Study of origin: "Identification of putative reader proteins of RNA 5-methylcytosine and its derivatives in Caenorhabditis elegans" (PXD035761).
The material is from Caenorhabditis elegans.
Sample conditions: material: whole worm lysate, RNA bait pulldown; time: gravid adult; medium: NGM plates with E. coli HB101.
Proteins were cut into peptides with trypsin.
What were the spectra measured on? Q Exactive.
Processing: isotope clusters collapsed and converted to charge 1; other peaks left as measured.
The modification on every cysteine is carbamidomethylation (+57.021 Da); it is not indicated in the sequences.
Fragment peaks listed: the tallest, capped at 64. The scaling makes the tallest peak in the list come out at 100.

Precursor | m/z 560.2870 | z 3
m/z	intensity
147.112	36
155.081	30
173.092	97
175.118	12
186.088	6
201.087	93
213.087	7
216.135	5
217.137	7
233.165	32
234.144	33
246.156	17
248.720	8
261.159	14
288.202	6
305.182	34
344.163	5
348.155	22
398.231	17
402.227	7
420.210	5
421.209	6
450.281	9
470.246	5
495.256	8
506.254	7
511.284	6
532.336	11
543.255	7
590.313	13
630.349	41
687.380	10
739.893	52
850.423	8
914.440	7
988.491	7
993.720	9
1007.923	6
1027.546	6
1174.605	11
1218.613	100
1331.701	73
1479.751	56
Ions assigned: 147.11 = y1 +K, 234.14 = y2 +S, 305.18 = y3 +A, 420.21 = y4 +D, 630.35 = y6 +PL, 988.49 = y9 +SRD, 1218.61 = y11 +MV, 1331.70 = y12 +I, 739.89 = y13^2 +F, 201.09 = b2 +AE, 348.16 = b3 +F, 216.14 = y2-H2O, 173.09 = a2, 213.09 = DP internal, 233.17 = FI-CO internal, 261.16 = FI internal
Possible sequences:
- AEFIMVSRDPLDASK 99%
Modified residues: none
Chemical formula: C73H119N19O24S
Calculated monoisotopic mass: 1677.8396 Da
Backbone bonds with an ion: 9 of 14
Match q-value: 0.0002
Protein match: HotDog ACOT-type domain-containing protein (CELE_T07D3.9, O16725)
Protein positions: 198-212
Taxon: Caenorhabditis elegans
Residues whose order the peaks leave open: A1-E2, M5-V6, S7-D9, P10-L11